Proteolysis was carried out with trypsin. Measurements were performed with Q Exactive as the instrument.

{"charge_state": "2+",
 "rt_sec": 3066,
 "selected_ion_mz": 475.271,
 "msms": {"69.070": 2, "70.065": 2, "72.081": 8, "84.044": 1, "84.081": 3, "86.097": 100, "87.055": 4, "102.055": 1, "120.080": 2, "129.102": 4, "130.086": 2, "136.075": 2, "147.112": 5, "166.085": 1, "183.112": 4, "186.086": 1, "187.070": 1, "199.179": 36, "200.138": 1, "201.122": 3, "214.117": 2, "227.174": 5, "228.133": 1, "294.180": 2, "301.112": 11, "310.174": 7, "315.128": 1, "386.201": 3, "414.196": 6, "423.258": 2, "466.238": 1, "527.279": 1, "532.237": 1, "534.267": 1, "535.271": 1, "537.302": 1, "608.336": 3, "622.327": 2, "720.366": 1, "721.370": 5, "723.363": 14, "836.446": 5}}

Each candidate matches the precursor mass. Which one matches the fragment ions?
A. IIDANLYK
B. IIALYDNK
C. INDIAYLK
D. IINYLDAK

It's A: IIDANLYK. Matched ions (b and y): 9 for A, 4 for B, 5 for C and 4 for D.

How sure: 0.99
Peak annotations:
84.08 → immonium K-NH3
86.10 → immonium L/I
87.06 → immonium N
129.10 → y1-H2O+
130.09 → y1-NH3+
136.08 → immonium Y
147.11 → y1+
186.09 → internal-AN
187.07 → internal-DA
199.18 → a2+
200.14 → internal-NL-CO
227.17 → b2+
228.13 → internal-NL
301.11 → internal-DAN
310.17 → y2+
414.20 → internal-IDAN
423.26 → y3+
527.28 → b5+
537.30 → y4+
608.34 → y5+
723.36 → y6+
836.45 → y7+